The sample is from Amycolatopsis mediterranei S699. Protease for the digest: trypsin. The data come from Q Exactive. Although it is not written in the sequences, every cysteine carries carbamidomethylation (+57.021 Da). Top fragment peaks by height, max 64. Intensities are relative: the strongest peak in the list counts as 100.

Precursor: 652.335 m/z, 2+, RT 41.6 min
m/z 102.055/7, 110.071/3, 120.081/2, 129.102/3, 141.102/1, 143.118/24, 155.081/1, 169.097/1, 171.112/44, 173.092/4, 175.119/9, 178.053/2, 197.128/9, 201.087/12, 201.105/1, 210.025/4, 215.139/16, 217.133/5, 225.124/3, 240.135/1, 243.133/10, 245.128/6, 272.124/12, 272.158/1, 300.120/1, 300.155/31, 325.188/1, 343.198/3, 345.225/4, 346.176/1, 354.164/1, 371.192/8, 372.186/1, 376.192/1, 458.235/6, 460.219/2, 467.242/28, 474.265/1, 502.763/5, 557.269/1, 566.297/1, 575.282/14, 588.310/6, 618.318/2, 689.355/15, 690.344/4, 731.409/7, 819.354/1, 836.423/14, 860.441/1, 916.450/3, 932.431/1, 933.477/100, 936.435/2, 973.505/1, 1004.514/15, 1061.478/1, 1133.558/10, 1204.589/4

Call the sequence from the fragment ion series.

The uncharged mass of the precursor at m/z 652.335 (2+) is 1302.655 Da.

Reading the y ions from the C-terminus, with water plus a proton (19.018) as the start:
y1 175.119: +156.101 = R
y3 345.225: +170.106 = a gap, perhaps A + V, or G + L/I
y4 474.265: +129.040 = E
y5 588.310: +114.045 = N
y6 689.355: +101.045 = T
y7 836.423: +147.068 = F
y8 933.477: +97.054 = P
y9 1004.514: +71.037 = A
y10 1133.558: +129.044 = E
y11 1204.589: +71.031 = A
MH+ - last y ion: 99.07 = V

With a proton (1.007) as the starting point, the b ladder from the N-terminus reads:
b2 171.112: +170.105 = a gap, perhaps A + V, or G + L/I
b3 300.155: +129.043 = E
b4 371.192: +71.037 = A

From these steps alone: VAEAPFTNE[gap 170.106]R.

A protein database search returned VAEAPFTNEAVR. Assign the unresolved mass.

AV weighs 170.106, for the gap of 170.106.
The whole peptide comes to 1302.657 Da, against 1302.655 measured.

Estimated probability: 99%
Assignments:
m/z 102.06: immonium E
m/z 120.08: immonium F
m/z 141.10: AP-CO internal
m/z 143.12: a2
m/z 169.10: AP internal
m/z 171.11: b2
m/z 173.09: AE-CO internal
m/z 175.12: y1
m/z 201.09: AE internal
m/z 217.13: PF-CO internal
m/z 245.13: PF internal
m/z 272.12: AEA internal
m/z 272.16: a3
m/z 300.16: b3
m/z 343.20: a4
m/z 345.23: y3
m/z 346.18: PFT internal
m/z 371.19: b4
m/z 458.24: y8-H2O^2
m/z 460.22: PFTN internal
m/z 467.24: y8^2
m/z 474.27: y4
m/z 502.76: y9^2
m/z 588.31: y5
m/z 689.36: y6
m/z 836.42: y7
m/z 916.45: y8-NH3
m/z 933.48: y8
m/z 1004.51: y9
m/z 1133.56: y10
m/z 1204.59: y11